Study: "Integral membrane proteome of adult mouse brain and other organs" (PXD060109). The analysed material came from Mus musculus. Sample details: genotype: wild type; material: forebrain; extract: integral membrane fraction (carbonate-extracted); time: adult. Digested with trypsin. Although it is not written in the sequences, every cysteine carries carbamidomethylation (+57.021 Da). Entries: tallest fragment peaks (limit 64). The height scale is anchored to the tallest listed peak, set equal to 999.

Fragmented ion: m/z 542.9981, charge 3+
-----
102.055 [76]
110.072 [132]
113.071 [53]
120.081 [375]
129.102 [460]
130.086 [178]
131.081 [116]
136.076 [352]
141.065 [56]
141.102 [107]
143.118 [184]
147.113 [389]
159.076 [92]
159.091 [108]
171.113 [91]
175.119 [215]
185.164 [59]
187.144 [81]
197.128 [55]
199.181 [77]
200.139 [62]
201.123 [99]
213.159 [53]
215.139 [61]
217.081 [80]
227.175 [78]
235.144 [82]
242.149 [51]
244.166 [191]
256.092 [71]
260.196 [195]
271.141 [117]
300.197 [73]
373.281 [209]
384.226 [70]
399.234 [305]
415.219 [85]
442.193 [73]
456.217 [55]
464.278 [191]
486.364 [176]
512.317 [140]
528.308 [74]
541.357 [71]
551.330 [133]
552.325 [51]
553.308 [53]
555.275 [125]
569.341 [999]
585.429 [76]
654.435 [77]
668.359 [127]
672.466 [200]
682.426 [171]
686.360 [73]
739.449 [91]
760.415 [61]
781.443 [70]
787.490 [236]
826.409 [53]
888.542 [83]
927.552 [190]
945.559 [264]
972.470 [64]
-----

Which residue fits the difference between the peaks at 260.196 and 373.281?
gap=113.085; residue=leucine or isoleucine (L/I); residue mass=113.084

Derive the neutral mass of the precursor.
Evaluating 3 × (m/z − 1.00728) gives 1625.972 Da.

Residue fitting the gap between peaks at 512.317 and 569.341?
The spacing of 57.024 matches glycine (G), whose residue mass is 57.021.

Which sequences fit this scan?
KGAAALGIGTDSVILIK
P(correct): 99%

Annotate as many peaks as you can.
* 569.34 = b7
* 129.10 = y1-H2O
* 147.11 = y1
* 120.08 = b3-H2O++
* 399.23 = b5
* 945.56 = y9
* 787.49 = y7
* 373.28 = y3
* 672.47 = y6
* 260.20 = y2
* 464.28 = y9-H2O++
* 927.55 = y9-H2O
* 143.12 = internal LG-CO
* 130.09 = y1-NH3
* 486.36 = y4
* 682.43 = b8
* 512.32 = b6
* 551.33 = b7-H2O
* 271.14 = internal GAAA
* 131.08 = internal GT-CO
* 159.08 = internal GT
* 171.11 = internal LG
* 739.45 = b9
* 415.22 = internal DSVI
* 888.54 = y8
* 187.14 = y3++
* 217.08 = internal TD
* 227.18 = internal IL
* 199.18 = internal IL-CO
* 585.43 = y5
* 185.16 = internal VI-CO
* 141.07 = internal GT-H2O
* 213.16 = internal VI
* 242.15 = internal ALG

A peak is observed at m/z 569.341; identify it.
m/z 569.341 = b7; the first 7 residues (KGAAALG), charge 1+.

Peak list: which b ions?
b5, b6, b7, b8 and b9.